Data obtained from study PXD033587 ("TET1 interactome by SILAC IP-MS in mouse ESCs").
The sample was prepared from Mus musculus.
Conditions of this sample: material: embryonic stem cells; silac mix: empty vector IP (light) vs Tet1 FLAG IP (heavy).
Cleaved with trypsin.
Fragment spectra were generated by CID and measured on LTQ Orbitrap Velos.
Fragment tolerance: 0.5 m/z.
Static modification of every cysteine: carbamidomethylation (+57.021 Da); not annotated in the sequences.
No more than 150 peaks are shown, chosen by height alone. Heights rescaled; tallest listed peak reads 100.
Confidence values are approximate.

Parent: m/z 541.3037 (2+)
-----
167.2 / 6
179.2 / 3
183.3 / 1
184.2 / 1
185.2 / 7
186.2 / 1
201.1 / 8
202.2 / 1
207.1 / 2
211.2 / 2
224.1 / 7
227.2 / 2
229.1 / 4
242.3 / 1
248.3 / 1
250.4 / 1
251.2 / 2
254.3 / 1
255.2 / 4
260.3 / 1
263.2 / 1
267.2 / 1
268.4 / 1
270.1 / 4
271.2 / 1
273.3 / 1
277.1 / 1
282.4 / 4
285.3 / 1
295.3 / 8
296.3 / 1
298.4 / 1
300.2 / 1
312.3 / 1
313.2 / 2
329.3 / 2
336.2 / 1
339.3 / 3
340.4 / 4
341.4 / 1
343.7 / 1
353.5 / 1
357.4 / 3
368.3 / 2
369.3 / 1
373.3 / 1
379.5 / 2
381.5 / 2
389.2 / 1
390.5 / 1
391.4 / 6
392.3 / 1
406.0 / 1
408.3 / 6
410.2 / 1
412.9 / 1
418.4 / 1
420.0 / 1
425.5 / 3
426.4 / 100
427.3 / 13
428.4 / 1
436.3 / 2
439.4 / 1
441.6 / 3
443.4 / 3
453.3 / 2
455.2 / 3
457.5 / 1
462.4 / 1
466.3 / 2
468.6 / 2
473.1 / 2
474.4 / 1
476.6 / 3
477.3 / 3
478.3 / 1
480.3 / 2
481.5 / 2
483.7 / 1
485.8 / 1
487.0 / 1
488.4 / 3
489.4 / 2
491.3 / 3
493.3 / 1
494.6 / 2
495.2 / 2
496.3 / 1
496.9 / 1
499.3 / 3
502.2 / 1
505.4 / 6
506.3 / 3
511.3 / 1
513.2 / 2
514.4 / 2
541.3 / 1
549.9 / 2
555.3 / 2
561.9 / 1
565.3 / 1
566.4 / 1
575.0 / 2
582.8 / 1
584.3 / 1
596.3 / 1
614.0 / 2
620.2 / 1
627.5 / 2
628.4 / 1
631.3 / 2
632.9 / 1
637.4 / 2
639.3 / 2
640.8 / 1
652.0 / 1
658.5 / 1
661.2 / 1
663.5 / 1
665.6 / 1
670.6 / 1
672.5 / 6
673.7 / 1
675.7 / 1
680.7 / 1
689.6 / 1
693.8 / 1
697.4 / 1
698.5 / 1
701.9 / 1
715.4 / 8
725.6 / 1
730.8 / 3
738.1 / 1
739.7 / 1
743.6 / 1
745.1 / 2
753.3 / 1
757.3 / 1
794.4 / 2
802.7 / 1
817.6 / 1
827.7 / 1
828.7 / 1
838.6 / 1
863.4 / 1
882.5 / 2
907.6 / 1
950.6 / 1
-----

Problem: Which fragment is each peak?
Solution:
- y1, 185.2
- y2, 313.2
- b2, 201.1
- b6, 555.3
- y1-H2O, 167.2
- y2-H2O, 295.3
- y3 or b5, 426.4

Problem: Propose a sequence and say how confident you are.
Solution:
1. SLGAPETLQR(+10)	highly likely